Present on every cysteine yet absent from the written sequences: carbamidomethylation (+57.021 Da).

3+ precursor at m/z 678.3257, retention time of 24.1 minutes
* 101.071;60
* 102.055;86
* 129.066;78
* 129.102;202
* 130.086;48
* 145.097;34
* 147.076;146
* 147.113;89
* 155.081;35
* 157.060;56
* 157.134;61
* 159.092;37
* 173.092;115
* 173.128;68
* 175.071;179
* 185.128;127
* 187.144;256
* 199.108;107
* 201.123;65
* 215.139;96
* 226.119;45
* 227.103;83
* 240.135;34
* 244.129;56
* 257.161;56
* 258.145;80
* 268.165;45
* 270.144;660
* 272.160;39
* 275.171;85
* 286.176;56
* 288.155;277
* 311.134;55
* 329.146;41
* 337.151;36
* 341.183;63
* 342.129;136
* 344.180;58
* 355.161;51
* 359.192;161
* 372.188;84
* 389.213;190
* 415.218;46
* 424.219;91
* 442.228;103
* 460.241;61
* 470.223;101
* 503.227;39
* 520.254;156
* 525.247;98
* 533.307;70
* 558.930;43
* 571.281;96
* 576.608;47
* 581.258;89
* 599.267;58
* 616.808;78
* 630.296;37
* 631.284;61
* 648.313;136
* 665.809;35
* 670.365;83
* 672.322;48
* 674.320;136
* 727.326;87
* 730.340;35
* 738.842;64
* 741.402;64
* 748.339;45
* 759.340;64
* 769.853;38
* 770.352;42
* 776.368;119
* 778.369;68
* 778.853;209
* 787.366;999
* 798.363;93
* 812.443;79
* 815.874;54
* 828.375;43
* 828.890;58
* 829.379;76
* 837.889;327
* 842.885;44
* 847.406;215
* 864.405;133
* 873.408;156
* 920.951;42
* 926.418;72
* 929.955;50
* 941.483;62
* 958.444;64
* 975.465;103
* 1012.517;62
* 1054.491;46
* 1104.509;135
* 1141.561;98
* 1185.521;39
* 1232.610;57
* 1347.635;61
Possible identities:
* SSLATPEDKEQAQQMNQK: confident, 99%
Modified residues: none
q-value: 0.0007
Protein's organism: Homo sapiens
Termini: one end was not made by the enzyme
Residues whose order the peaks leave open: none
Fragment matches:
m/z 147.113: y1
m/z 275.171: y2
m/z 389.213: y3
m/z 520.254: y4
m/z 648.313: y5
m/z 776.368: y6
m/z 847.406: y7
m/z 975.465: y8
m/z 1104.509: y9
m/z 1232.610: y10
m/z 616.808: y10^2
m/z 1347.635: y11
m/z 674.320: y11^2
m/z 738.842: y12^2
m/z 787.366: y13^2
m/z 837.889: y14^2
m/z 873.408: y15^2
m/z 929.955: y16^2
m/z 175.071: b2
m/z 288.155: b3
m/z 359.192: b4
m/z 460.241: b5
m/z 129.102: y1-H2O
m/z 130.086: y1-NH3
m/z 257.161: y2-H2O
m/z 258.145: y2-NH3
m/z 372.188: y3-NH3
m/z 503.227: y4-NH3
m/z 631.284: y5-NH3
m/z 759.340: y6-NH3
m/z 958.444: y8-NH3
m/z 665.809: y11-NH3^2
m/z 778.853: y13-NH3^2
m/z 828.890: y14-H2O^2
m/z 829.379: y14-NH3^2
m/z 864.405: y15-H2O^2
m/z 920.951: y16-H2O^2
m/z 157.060: b2-H2O
m/z 270.144: b3-H2O
m/z 341.183: b4-H2O
m/z 442.228: b5-H2O
m/z 147.076: a2
m/z 672.322: parent-H2O^3
m/z 145.097: internal AT-CO
m/z 155.081: internal AT-H2O
m/z 157.134: internal LA-CO
m/z 173.092: internal AT
m/z 173.128: internal SL-CO
m/z 185.128: internal LA
m/z 199.108: internal TP
m/z 201.123: internal SL
m/z 227.103: internal PE
m/z 244.129: internal DK
m/z 268.165: internal LAT-H2O
m/z 272.160: internal SLA
m/z 286.176: internal LAT
m/z 311.134: internal EQA-H2O
m/z 329.146: internal EQA
m/z 342.129: internal PED
m/z 470.223: internal PEDK
m/z 599.267: internal PEDKE
m/z 727.326: internal PEDKEQ
m/z 101.071: immonium Q
m/z 102.055: immonium E

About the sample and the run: The sample was obtained from Homo sapiens. Frozen tumor tissue digested with trypsin; label-free nanoLC-MS/MS on Ultimate 3000 RSLC with EASY-Spray C18 50 cm column coupled to Q Exactive Plus, data-dependent top-15 HCD acquisition. Sample details: material: tumor tissue; clinical group: adamantinomatous craniopharyngioma. Proteins were digested with trypsin. Instrument: Q Exactive Plus, HCD.